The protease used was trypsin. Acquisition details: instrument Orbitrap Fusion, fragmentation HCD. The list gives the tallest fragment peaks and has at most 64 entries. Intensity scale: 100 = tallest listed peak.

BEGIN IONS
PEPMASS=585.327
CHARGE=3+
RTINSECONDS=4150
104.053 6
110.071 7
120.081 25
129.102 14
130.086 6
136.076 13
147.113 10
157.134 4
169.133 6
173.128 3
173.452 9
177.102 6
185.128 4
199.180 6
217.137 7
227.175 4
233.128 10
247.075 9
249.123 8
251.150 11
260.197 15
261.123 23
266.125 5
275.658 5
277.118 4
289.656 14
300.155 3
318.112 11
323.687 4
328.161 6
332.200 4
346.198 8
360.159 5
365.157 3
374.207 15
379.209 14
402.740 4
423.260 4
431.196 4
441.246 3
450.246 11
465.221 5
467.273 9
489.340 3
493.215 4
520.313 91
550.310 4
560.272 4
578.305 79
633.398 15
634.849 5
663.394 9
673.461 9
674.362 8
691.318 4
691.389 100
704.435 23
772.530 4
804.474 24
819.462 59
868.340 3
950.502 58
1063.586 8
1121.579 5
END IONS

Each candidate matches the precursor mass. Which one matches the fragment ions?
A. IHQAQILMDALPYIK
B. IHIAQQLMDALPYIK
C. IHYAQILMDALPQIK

Choice A, IHQAQILMDALPYIK. b and y ions matched in the spectrum: 19 for A, 15 for B and 3 for C.

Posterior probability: 99%
Labelled peaks:
m/z 147.113: y1
m/z 260.197: y2
m/z 423.260: y3
m/z 520.313: y4
m/z 633.398: y5
m/z 704.435: y6
m/z 819.462: y7
m/z 950.502: y8
m/z 1063.586: y9
m/z 251.150: b2
m/z 379.209: b3
m/z 450.246: b4
m/z 578.305: b5
m/z 289.656: b5++
m/z 691.389: b6
m/z 346.198: b6++
m/z 804.474: b7
m/z 402.740: b7++
m/z 1121.579: b10
m/z 129.102: y1-H2O
m/z 130.086: y1-NH3
m/z 674.362: b6-NH3
m/z 550.310: a5
m/z 663.394: a6
m/z 157.134: AL-CO internal
m/z 185.128: AL internal
m/z 199.180: IL-CO internal
m/z 227.175: IL internal
m/z 233.128: PY-CO internal
m/z 247.075: MD internal
m/z 261.123: PY internal
m/z 266.125: HQ internal
m/z 300.155: DAL internal
m/z 318.112: MDA internal
m/z 328.161: QAQ internal
m/z 360.159: LMD internal
m/z 374.207: LPY internal
m/z 431.196: LMDA internal
m/z 441.246: QAQI internal
m/z 465.221: HQAQ internal
m/z 104.053: imm M
m/z 110.071: imm H
m/z 136.076: imm Y